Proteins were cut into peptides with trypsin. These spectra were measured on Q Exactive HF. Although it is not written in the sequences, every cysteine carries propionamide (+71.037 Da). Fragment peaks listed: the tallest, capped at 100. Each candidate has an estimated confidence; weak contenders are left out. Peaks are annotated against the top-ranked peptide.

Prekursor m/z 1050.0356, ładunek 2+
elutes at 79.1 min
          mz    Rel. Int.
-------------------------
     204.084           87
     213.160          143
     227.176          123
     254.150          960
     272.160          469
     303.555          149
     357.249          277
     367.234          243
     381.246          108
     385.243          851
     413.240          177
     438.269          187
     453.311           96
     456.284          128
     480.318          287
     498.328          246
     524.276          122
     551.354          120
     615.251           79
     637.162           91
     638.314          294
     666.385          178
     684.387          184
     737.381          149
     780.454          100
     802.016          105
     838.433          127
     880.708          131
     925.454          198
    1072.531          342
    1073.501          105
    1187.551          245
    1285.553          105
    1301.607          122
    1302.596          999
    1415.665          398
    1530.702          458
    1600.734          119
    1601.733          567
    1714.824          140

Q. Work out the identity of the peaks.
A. 524.276 (y4) | 638.314 (y5) | 737.381 (y6) | 838.433 (y7) | 925.454 (y8) | 1072.531 (y9) | 1187.551 (y10) | 1302.596 (y11) | 1415.665 (y12) | 1530.702 (y13) | 1601.733 (y14) | 1714.824 (y15) | 272.160 (b3) | 385.243 (b4) | 498.328 (b5) | 684.387 (b7) | 1285.553 (y11-NH3) | 254.150 (b3-H2O) | 367.234 (b4-H2O) | 480.318 (b5-H2O) | 551.354 (b6-H2O) | 666.385 (b7-H2O) | 357.249 (a4) | 213.160 (internal VL) | 227.176 (internal LL) | 413.240 (internal LLAD)

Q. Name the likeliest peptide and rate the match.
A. ATVLLADIN(deam)DFSTVNDVYK
Estimated probability: 0.98

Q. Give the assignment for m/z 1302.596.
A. You are looking at y11 at m/z 1302.596, which corresponds to the last 11 residues (NDFSTVNDVYK), charge 1+.

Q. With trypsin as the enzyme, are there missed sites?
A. It has none.

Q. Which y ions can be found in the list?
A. y4, y5, y6, y7, y8, y9, y10, y11, y12, y13, y14 and y15.